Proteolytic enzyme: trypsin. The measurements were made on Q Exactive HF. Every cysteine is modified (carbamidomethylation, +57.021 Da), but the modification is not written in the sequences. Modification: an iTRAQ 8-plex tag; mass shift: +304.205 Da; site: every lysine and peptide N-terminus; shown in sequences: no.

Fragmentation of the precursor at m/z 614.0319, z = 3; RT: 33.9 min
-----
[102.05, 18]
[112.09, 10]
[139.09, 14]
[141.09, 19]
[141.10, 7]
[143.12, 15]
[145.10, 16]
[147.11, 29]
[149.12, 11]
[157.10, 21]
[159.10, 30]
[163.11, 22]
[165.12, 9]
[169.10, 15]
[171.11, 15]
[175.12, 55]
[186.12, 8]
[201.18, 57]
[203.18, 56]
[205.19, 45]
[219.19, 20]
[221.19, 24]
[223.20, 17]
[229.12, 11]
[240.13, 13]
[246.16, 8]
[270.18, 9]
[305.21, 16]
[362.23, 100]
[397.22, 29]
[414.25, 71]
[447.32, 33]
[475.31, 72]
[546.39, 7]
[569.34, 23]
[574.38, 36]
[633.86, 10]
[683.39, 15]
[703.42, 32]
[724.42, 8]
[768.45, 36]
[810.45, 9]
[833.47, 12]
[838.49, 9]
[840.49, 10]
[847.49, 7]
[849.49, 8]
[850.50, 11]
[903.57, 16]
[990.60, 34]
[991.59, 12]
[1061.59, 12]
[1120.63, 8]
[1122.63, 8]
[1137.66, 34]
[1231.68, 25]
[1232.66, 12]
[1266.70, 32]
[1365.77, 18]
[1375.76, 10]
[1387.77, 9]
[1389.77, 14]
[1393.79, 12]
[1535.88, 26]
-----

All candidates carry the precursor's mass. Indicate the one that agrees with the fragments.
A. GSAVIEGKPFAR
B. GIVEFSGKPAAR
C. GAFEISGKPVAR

Which one? B, GIVEFSGKPAAR. b and y ions that find a matching peak: 3 for A, 16 for B and 3 for C.

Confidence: high
Explained peaks:
175.12 → y1
246.16 → y2
414.25 → y4
903.57 → y6
990.60 → y7
1137.66 → y8
569.34 → y8++
1266.70 → y9
633.86 → y9++
1365.77 → y10
683.39 → y10++
362.23 → b1
475.31 → b2
574.38 → b3
703.42 → b4
850.50 → b5
397.22 → y4-NH3
1120.63 → y8-NH3
447.32 → a2
546.39 → a3
169.10 → int PA
240.13 → int PAA
724.42 → int FSGK
102.05 → imm. E
112.09 → imm. R-NH3